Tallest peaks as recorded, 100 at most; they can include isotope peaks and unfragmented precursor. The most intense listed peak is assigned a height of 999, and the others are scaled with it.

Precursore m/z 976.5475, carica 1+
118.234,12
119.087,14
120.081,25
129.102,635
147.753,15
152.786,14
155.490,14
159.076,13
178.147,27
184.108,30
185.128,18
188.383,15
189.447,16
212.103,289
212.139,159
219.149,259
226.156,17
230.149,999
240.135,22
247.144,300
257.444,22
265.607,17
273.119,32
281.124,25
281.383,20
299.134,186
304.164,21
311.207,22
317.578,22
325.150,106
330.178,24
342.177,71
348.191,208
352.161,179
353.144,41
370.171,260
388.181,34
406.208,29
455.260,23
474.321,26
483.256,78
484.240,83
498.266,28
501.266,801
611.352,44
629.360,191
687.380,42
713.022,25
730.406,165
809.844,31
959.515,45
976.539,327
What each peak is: 501.266 (y5) | 629.360 (y6 +K) | 730.406 (y7 +T) | 247.144 (b2 +FV) | 348.191 (b3 +T) | 687.380 (b6 +KPN) | 185.128 (y2-H2O) | 483.256 (y5-H2O) | 484.240 (y5-NH3) | 611.352 (y6-H2O) | 219.149 (a2) | 959.515 (p-NH3) | 976.539 (p) | 273.119 (int NSA) | 281.124 (int PNS-H2O) | 299.134 (int PNS) | 370.171 (int PNSA) | 120.081 (imm F)
Ranking:
- FVTKPNSAL (98%)
Modifications: none | Molecular formula: C45H73N11O13 | Calculated monoisotopic mass: 975.5389 Da | Precursor error: +1.3 ppm | Matched intensity: 50% | Backbone bonds with an ion: 4 of 8 | Protein: Ran GTPase-activating protein 1 (RANGAP1, P46060) | Protein positions: 562-570 | Precursor neutral mass: 975.540 Da | Stretches of unproven order: F1-V2, P5-N6, S7-L9

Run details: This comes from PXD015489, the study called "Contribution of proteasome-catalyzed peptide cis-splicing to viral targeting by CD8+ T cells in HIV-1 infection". Organism(s): Homo sapiens. Experimental condition: strain: CD4.221 HLA-C*03:03 transfectant; material: B cell line cells; treatment: HIV-1 NL4-3 infection; extract: HLA class I-bound peptides (W6/32 immunoprecipitation). Enzyme: none (no digestion step). Spectra from Orbitrap Fusion Lumos.